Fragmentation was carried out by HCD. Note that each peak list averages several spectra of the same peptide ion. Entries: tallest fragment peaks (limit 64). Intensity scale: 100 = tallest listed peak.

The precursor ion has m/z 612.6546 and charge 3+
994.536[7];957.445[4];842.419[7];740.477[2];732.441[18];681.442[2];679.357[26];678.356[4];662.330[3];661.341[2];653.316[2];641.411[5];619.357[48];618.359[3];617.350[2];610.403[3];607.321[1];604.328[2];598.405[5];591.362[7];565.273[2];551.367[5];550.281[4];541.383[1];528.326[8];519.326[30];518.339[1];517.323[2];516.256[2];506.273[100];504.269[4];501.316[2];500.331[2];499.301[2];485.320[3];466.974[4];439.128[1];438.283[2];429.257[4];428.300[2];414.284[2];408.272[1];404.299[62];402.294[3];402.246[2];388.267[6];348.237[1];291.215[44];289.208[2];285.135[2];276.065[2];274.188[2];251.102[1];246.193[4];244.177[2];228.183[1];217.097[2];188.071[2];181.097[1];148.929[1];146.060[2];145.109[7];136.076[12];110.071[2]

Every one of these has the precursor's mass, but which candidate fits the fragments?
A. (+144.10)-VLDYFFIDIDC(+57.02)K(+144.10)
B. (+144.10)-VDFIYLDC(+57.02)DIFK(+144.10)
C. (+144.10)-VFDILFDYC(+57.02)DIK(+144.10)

C fits best.

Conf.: near certain
Labelled peaks: 291.215 is y1, 404.299 is y2, 519.326 is y3, 679.357 is y4, 842.419 is y5, 957.445 is y6, 244.177 is b1, 506.273 is b3, 619.357 is b4, 732.441 is b5, 994.536 is b7, 274.188 is y1-NH3, 501.316 is y3-H2O, 661.341 is y4-H2O, 662.330 is y4-NH3, 591.362 is a4, 276.065 is internal C(+57.02)D, 439.128 is internal DYC(+57.02), 136.076 is imm Y, 145.109 is whole tag